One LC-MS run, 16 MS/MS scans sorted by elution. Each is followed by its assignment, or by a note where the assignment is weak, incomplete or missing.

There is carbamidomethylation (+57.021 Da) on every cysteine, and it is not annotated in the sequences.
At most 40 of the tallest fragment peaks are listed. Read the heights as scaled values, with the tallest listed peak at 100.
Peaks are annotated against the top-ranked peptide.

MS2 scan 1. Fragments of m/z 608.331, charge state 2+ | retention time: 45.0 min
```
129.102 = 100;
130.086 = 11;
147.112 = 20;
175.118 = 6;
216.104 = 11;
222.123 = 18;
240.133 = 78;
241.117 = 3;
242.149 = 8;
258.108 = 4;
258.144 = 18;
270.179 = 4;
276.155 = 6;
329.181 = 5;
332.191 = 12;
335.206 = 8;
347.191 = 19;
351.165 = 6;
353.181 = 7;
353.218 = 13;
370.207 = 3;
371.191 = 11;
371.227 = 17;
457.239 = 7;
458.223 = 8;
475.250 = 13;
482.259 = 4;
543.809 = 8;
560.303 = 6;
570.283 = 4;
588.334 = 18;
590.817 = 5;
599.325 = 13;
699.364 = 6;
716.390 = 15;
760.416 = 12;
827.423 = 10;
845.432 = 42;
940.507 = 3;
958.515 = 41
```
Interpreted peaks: 147.112 = y1+ +K, 276.155 = y2+ +E, 347.191 = y3+ +A, 475.250 = y4+ +Q, 588.334 = y5+ +L, 716.390 = y6+ +Q, 845.432 = y7+ +E, 958.515 = y8+ +I, 543.809 = y9++ +K, 258.144 = b2+ +EK, 371.227 = b3+ +I, 940.507 = b8+, 129.102 = y1-H2O+, 130.086 = y1-NH3+, 329.181 = y3-H2O+, 457.239 = y4-H2O+, 458.223 = y4-NH3+, 699.364 = y6-NH3+, 827.423 = y7-H2O+, 240.133 = b2-H2O+, 241.117 = b2-NH3+, 353.218 = b3-H2O+, 482.259 = b4-H2O+, 599.325 = prec-H2O++, 242.149 = internal QL, 258.108 = internal EQ, 353.181 = internal IEQ-H2O, 370.207 = internal QLQ, 371.191 = internal IEQ
Best hit: EKIEQLQAEK
Chance of being right: 0.99
Formula: C52H90N14O19 | Cleavages seen: 9 of 9 | Residues the ladder does not order: none

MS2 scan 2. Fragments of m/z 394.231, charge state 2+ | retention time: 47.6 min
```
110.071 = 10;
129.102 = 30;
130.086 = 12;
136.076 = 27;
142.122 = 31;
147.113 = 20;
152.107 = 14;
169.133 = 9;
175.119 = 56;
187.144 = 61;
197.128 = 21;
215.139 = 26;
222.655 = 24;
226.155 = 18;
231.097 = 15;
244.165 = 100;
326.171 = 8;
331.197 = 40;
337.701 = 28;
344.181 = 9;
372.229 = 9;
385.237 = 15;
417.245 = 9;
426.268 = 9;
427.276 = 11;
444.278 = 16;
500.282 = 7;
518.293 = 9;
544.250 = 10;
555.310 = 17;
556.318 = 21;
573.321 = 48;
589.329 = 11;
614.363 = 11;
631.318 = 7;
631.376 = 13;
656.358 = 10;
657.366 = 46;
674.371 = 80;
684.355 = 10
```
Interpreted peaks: none
Best hit: no peptide assigned

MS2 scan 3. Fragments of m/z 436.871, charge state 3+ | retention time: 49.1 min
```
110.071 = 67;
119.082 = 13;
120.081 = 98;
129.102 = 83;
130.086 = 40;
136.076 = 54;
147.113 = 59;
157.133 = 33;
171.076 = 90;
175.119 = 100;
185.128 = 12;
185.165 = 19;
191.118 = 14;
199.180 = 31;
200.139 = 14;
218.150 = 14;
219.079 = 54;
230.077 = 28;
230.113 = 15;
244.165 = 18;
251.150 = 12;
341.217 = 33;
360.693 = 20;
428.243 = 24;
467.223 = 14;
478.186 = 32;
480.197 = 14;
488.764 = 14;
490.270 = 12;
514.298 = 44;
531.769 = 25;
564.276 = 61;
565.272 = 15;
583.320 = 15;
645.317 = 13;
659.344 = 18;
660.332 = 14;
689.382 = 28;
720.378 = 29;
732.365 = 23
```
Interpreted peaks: 147.113 = y1+ +K, 583.320 = y5+, 720.378 = y6+ +H, 360.693 = y6++, 531.769 = y9++ +DNI, 129.102 = y1-H2O+, 130.086 = y1-NH3+, 219.079 = a2+, 110.071 = imm. H
Best hit: DMDNIHELGHK
Chance of being right: 0.85
Formula: C54H85N17O19S | Cleavages seen: 4 of 10 | Residues the ladder does not order: D1-M2, D3-I5, E7-H10

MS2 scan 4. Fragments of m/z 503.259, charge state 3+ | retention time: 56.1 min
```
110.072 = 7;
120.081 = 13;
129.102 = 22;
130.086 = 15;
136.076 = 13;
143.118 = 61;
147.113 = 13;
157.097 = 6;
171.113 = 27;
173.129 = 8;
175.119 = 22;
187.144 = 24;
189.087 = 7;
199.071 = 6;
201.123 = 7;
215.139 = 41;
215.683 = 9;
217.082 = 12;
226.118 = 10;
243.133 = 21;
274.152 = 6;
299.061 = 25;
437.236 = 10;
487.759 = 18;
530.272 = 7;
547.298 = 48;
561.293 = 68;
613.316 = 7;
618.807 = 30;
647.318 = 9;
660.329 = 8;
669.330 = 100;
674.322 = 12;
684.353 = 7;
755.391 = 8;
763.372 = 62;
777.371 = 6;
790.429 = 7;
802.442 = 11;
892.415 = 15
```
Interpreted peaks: none
Best hit: none found

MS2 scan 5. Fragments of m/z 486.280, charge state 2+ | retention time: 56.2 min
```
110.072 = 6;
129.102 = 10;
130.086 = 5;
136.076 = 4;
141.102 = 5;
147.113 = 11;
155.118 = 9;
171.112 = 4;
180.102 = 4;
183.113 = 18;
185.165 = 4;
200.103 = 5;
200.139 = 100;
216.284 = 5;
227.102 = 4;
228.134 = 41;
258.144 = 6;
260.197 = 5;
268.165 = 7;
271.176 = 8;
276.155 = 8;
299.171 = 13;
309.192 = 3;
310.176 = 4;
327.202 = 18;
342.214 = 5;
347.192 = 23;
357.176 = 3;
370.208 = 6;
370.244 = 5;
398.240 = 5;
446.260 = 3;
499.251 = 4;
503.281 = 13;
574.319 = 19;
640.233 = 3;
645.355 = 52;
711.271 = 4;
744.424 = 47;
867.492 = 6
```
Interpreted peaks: 147.113 = y1+ +K, 276.155 = y2+ +E, 347.192 = y3+ +A, 446.260 = y4+ +V, 503.281 = y5+ +G, 574.319 = y6+ +A, 645.355 = y7+ +A, 744.424 = y8+ +V, 228.134 = b2+ +NL, 327.202 = b3+ +V, 398.240 = b4+ +A, 129.102 = y1-H2O+, 130.086 = y1-NH3+, 258.144 = y2-H2O+, 309.192 = b3-H2O+, 310.176 = b3-NH3+, 200.139 = a2+, 370.244 = a4+, 171.112 = internal VA, 200.103 = internal AAG, 299.171 = internal VAAG, 357.176 = internal GVAE
Best hit: NLVAAGVAEK
Chance of being right: 0.99
Formula: C42H74N12O14 | Cleavages seen: 8 of 9 | Residues the ladder does not order: N1-L2

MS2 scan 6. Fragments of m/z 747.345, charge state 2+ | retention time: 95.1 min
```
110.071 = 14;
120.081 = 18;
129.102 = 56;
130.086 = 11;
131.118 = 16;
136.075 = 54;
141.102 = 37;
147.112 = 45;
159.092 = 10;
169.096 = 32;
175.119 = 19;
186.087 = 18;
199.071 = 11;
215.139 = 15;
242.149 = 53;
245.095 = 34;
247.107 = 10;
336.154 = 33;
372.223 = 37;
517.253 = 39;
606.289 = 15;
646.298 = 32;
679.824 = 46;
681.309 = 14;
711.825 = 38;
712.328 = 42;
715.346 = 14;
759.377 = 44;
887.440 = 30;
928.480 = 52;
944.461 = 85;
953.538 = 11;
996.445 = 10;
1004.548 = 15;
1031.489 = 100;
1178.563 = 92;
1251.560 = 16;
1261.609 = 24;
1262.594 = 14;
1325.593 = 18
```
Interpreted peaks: 175.119 = y1+ +R, 517.253 = y5+, 646.298 = y6+ +E, 759.377 = y7+ +I, 887.440 = y8+ +Q, 944.461 = y9+ +G, 1031.489 = y10+ +S, 1178.563 = y11+ +F, 1325.593 = y12+ +M(+15.99), 711.825 = y13++ +P, 169.096 = b2+ +AP, 679.824 = y13-CH4SO++, 141.102 = a2+, 715.346 = prec-CH4SO++, 186.087 = internal GQ, 242.149 = internal QI, 245.095 = internal PM(+15.99), 120.081 = imm. F, 712.328 = y13++ iso1
Best hit: APM(+15.99)FSGQIEGMGPR
Chance of being right: 0.99
Formula: C63H100N18O20S2 | Cleavages seen: 10 of 13 | Residues the ladder does not order: G10-P13

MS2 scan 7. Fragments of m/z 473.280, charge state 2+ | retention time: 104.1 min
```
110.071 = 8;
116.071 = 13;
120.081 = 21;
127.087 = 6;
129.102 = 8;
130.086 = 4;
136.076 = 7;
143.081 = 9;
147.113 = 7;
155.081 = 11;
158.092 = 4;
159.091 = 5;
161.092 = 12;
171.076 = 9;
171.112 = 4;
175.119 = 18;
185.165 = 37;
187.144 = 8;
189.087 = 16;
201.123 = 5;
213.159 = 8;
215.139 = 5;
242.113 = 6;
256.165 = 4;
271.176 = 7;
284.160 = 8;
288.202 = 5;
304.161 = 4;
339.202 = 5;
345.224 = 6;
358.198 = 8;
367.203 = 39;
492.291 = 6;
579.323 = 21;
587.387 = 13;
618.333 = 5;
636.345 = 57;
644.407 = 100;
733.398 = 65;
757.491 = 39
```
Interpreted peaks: 175.119 = y1+ +R, 345.224 = y3+ +LG, 492.291 = y4+ +F, 579.323 = y5+ +S, 636.345 = y6+ +G, 733.398 = y7+ +P, 367.203 = y7++, 213.159 = b2+ +VI, 158.092 = y1-NH3+, 618.333 = y6-H2O+, 358.198 = y7-H2O++, 185.165 = a2+, 127.087 = internal PG-CO, 155.081 = internal PG, 171.112 = internal LG, 242.113 = internal PGS, 120.081 = imm. F
Best hit: VIPGSFLGR
Chance of being right: 0.95
Formula: C44H72N12O11 | Cleavages seen: 6 of 8 | Residues the ladder does not order: V1-I2, L7-G8

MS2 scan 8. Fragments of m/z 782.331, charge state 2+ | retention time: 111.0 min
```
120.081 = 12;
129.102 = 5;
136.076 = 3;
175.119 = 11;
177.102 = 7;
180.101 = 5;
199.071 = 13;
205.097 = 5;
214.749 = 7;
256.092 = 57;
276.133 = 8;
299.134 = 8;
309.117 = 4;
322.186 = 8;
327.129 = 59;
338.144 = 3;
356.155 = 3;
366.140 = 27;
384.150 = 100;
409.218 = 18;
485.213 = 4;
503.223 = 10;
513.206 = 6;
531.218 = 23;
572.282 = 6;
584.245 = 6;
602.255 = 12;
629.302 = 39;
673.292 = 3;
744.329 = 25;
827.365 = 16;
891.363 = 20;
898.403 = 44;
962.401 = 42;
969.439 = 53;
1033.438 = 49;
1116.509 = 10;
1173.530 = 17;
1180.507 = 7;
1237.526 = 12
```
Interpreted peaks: none
Best hit: no reliable match

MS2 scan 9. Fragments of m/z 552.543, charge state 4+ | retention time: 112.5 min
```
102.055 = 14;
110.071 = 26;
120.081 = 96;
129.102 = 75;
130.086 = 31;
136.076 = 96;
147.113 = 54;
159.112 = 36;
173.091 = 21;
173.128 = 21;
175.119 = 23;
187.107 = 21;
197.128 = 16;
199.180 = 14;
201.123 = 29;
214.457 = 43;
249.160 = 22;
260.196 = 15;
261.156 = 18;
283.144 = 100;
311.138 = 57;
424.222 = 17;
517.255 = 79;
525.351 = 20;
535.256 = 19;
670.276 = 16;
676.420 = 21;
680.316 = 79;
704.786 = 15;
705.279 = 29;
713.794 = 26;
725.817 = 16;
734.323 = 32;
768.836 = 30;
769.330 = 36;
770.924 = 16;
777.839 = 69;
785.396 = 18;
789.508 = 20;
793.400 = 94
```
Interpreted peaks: none
Best hit: unknown

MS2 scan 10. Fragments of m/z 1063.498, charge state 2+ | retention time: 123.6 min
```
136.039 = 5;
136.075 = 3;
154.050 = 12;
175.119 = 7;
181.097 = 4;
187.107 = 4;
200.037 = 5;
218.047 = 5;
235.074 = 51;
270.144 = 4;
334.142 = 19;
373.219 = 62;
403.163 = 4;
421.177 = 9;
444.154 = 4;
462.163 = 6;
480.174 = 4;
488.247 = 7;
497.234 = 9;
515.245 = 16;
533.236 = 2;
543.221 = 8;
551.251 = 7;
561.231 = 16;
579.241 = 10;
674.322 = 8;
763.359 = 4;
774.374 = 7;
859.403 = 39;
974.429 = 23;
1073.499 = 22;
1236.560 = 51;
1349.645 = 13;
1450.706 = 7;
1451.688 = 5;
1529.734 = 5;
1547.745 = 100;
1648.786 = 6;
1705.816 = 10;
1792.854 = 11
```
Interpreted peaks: none
Best hit: no reliable match

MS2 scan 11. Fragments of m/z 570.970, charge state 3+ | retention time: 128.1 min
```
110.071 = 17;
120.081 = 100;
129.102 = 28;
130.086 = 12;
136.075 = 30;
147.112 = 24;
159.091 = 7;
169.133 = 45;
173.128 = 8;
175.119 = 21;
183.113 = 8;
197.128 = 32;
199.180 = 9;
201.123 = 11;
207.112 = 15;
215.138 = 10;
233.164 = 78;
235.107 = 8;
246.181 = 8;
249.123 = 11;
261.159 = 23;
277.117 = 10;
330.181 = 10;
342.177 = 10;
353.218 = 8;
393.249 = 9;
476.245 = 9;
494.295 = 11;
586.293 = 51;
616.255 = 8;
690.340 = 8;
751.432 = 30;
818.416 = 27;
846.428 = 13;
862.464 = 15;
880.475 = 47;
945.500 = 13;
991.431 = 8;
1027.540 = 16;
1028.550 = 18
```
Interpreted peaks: 175.119 = y1+ +R, 818.416 = y6+, 1028.550 = y8+ +PI, 586.293 = b5+, 342.177 = b6++ +P, 120.081 = b2-NH3++, 136.075 = imm. Y
Best hit: VRTDNPPIGYLYFR
Chance of being right: 0.70

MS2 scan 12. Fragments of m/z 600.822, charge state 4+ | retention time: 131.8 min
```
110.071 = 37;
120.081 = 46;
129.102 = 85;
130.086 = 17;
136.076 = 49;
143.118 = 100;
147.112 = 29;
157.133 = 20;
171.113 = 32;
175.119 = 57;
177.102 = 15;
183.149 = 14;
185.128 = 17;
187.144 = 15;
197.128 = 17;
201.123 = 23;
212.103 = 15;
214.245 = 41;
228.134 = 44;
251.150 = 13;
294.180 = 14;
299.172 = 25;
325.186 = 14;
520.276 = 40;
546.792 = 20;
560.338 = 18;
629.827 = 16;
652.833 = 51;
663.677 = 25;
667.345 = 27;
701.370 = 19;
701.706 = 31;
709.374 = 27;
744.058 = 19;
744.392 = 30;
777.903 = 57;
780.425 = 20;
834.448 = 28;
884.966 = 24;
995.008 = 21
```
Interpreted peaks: 175.119 = y1+ +R, 546.792 = y8++, 652.833 = y10++ +PD, 709.374 = y11++ +L, 777.903 = y12++ +H, 834.448 = y13++ +L, 884.966 = y14++ +T, 995.008 = y16++ +GY, 663.677 = y16+++, 701.370 = y17+++ +L, 744.058 = y19+++ +GA, 171.113 = b2+ +GL, 228.134 = b3+ +G, 299.172 = b4+ +A, 143.118 = a2+, 157.133 = internal AL-CO, 185.128 = internal AL, 251.150 = internal LH, 110.071 = imm. H, 120.081 = imm. F, 136.076 = imm. Y, 701.706 = y17+++ iso1, 744.392 = y19+++ iso1
Best hit: GLGALGYTLHLPDEEDRFLKR
Chance of being right: 0.99
Formula: C108H170N30O32 | Cleavages seen: 11 of 20 | Residues the ladder does not order: G1-L2, G6-Y7, P12-D13, E14-K20

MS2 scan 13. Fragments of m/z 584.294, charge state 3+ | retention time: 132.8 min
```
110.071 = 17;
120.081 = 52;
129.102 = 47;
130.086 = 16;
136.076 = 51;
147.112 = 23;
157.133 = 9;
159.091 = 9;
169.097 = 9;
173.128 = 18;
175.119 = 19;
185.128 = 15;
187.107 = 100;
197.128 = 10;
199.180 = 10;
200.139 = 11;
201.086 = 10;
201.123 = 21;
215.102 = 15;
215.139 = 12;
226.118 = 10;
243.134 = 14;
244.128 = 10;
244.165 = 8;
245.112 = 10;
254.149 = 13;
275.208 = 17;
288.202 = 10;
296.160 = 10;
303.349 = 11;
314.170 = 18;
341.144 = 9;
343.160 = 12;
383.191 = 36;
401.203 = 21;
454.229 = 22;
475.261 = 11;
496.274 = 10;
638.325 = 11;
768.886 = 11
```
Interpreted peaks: 147.112 = y1+ +K, 275.208 = y2+ +K, 768.886 = y12++, 215.102 = b2+ +DV, 129.102 = y1-H2O+, 130.086 = y1-NH3+, 187.107 = a2+, 120.081 = imm. F, 136.076 = imm. Y
Best hit: DVDAFYDKFFLDKK
Chance of being right: 0.55

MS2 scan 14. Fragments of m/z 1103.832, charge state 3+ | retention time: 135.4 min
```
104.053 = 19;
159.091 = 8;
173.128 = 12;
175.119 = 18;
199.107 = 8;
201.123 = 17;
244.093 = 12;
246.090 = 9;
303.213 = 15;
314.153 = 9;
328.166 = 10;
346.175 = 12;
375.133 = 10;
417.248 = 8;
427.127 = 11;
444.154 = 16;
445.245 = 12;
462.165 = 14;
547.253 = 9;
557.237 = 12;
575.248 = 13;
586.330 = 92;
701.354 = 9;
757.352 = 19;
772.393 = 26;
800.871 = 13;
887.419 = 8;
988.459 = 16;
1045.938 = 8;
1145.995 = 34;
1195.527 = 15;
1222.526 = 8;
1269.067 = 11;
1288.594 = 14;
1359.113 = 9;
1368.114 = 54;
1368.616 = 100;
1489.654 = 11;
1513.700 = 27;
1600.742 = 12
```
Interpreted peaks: none
Best hit: unassigned

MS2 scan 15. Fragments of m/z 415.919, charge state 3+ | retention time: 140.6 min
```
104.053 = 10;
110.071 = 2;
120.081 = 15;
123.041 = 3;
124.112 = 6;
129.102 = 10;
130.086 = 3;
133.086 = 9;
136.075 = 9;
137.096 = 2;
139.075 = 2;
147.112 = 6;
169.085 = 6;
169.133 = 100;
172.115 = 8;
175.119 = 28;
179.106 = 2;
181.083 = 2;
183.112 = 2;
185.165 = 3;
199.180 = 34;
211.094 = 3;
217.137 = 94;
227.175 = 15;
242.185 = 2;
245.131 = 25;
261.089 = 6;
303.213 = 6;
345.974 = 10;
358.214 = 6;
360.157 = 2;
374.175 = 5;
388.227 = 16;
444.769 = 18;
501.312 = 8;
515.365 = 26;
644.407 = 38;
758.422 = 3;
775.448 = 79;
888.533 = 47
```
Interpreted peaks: 147.112 = y1+ +K, 303.213 = y2+ +R, 644.407 = y5+ +VIE, 775.448 = y6+ +M, 388.227 = y6++, 888.533 = y7+ +I, 444.769 = y7++, 227.175 = b2+ +IL, 358.214 = b3+ +M, 129.102 = y1-H2O+, 130.086 = y1-NH3+, 758.422 = y6-NH3+, 199.180 = a2+, 217.137 = internal LM-CO, 245.131 = internal LM, 104.053 = imm. M
Best hit: ILMIMVIERK
Chance of being right: 0.95
Formula: C56H104N14O13S2 | Cleavages seen: 6 of 9 | Residues the ladder does not order: V6-E8

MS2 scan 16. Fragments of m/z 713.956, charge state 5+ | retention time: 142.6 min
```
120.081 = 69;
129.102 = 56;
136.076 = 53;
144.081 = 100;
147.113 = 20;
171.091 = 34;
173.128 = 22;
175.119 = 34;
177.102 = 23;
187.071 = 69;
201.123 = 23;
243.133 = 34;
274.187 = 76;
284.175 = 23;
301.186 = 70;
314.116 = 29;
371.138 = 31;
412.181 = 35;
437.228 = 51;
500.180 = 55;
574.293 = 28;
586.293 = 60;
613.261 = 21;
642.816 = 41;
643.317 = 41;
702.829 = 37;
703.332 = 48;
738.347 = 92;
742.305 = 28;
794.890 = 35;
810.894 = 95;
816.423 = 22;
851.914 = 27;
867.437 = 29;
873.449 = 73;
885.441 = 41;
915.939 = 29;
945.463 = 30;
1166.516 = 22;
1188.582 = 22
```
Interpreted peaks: none
Best hit: none found

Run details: Proteins extracted in Laemmli buffer with DTT, sonication, 95 °C, then urea; SDS-PAGE in-gel tryptic digest; label-free nanoLC-MS/MS on C18 with Q Exactive HF, data-dependent top-20 HCD; X!Tandem search against metagenomes. Conditions of this sample: organism: microbial mat metagenome (Epsilon- and Gammaproteobacteria); material: filamentous microbial biofilm; setting: shallow-water marine gas vent, about 3 m depth; extract: total protein, Laemmli buffer and urea, in-gel trypsin digest; method: label-free nanoLC-MS/MS, C18, Q Exactive HF, data-dependent acquisition. Protein cleavage by trypsin.